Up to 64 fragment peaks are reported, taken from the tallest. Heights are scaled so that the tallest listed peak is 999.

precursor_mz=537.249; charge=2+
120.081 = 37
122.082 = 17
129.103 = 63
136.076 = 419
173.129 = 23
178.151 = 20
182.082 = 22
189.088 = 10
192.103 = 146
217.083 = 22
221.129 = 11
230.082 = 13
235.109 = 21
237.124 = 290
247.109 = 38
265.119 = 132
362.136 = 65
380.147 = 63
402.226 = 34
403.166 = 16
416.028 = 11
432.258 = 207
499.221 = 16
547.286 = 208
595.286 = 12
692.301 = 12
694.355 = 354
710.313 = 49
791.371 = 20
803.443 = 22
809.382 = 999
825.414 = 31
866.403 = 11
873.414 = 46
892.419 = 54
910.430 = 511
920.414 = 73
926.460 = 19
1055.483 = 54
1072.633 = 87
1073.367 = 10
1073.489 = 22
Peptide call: YTDFDGTRV
Confidence in the match: 99%
Modifications: none | Chemical formula: C47H68N12O17 | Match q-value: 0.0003 | Precursor neutral mass: 1072.483 Da
Fragment assignments:
120.081 = 37 F immonium
122.082 = 17 unknown
129.103 = 63 unknown
136.076 = 419 Y immonium
173.129 = 23 unknown
178.151 = 20 unknown
182.082 = 22 unknown
189.088 = 10 internal TD-28
192.103 = 146 unknown
217.083 = 22 internal TD
221.129 = 11 unknown
230.082 = 13 unknown
235.109 = 21 unknown
237.124 = 290 a(2)
247.109 = 38 b(2)-18
265.119 = 132 b(2)
362.136 = 65 b(3)-18
380.147 = 63 b(3)
402.226 = 34 unknown
403.166 = 16 unknown
416.028 = 11 unknown
432.258 = 207 y(4)
499.221 = 16 unknown
547.286 = 208 y(5)
595.286 = 12 unknown
692.301 = 12 unknown
694.355 = 354 y(6)
710.313 = 49 unknown
791.371 = 20 y(7)-18
803.443 = 22 unknown
809.382 = 999 y(7)
825.414 = 31 unknown
866.403 = 11 unknown
873.414 = 46 unknown
892.419 = 54 y(8)-18
910.430 = 511 y(8)
920.414 = 73 unknown
926.460 = 19 unknown
1055.483 = 54 unknown
1072.633 = 87 unknown
1073.367 = 10 unknown
1073.489 = 22 precursor

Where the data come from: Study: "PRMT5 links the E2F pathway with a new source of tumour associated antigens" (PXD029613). Sample species: Homo sapiens. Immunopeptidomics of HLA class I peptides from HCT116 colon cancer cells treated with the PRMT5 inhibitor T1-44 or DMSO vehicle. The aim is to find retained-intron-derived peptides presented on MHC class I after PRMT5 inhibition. Sample conditions: strain: HCT116; material: colon cancer cells. No protease was used to prepare these peptides. The peptides were measured on Orbitrap Fusion Lumos.